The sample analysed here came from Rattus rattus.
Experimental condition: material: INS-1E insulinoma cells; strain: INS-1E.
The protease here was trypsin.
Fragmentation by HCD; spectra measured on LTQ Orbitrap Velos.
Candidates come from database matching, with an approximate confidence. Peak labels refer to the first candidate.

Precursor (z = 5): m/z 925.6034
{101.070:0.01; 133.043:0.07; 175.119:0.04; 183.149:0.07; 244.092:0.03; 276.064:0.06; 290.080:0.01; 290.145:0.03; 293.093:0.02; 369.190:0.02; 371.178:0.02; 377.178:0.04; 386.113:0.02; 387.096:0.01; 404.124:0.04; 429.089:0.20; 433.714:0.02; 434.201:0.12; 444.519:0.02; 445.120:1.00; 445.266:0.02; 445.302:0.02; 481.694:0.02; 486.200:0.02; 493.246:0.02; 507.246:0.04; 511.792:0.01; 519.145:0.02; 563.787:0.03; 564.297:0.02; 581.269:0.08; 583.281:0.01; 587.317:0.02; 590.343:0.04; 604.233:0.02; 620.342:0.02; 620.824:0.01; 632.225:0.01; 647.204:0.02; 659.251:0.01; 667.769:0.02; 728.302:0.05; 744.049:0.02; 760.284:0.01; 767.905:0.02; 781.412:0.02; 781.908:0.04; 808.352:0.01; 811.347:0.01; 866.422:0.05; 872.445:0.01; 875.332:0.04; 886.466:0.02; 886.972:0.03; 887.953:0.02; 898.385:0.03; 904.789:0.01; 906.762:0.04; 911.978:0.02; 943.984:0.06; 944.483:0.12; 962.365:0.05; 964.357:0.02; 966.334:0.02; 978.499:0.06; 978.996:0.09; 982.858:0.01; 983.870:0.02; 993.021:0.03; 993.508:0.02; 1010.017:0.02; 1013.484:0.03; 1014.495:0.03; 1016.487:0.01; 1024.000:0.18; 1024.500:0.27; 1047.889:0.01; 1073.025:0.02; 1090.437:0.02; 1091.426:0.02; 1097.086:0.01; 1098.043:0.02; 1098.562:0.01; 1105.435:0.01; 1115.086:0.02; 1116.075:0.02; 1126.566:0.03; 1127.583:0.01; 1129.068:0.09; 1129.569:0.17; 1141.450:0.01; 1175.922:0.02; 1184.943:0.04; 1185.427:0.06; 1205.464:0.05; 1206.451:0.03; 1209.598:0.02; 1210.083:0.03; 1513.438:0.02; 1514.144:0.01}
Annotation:
y1 +R	175.119
y2 +D	290.145
y3 +S	377.178
y4 +G	434.201
y5 +F	581.269
y7 +M[Dioxidation]M	875.332
y8 +S	962.365
y8++	481.694
y9 +Q	1090.437
y10 +D	1205.464
y17++	982.858
y28+++	1105.435
b3 +[iTRAQ8plex]-EGV	590.343
b5 +M[Oxidation]E	866.422
b6 +F	1013.484
b7 +L	1126.566
b11++	781.412
b13++ +PL	886.466
b14++ +D	943.984
b15++ +C[Carbamidomethyl]	1024.000
b17++ +PI	1129.068
y20-NH3++	1175.922
int. GGE	244.092
int. C[Carbamidomethyl]PI	371.178
int. C[Carbamidomethyl]DQ	404.124
int. PLDC[Carbamidomethyl]	486.200
imm Q	101.070
imm C(cam)	133.043
b11++ isotope	781.908
b13++ isotope	886.972
b14++ isotope	944.483
b6 isotope	1014.495
b15++ isotope	1024.500
y9 isotope	1091.426
b7 isotope	1127.583
b17++ isotope	1129.569
y10 isotope	1206.451
Best hit: [iTRAQ8plex]-EGVM[Oxidation]EFLLANHPLDC[Carbamidomethyl]PIC[Carbamidomethyl]DQGGEC[Carbamidomethyl]DLQDQSM[Dioxidation]MFGSDR (confidence 45%); or [iTRAQ8plex]-EGVM[Oxidation]EFLLANHPLDC[Carbamidomethyl]PIC[Carbamidomethyl]DQGGEC[Carbamidomethyl]DLQDQSMM[Dioxidation]FGSDR (confidence 45%)
Protein match: NADH-ubiquinone oxidoreductase 75 kDa subunit, mitochondrial (Ndufs1, Q66HF1) | Location: 114-150 | Precursor neutral mass: 4622.981 Da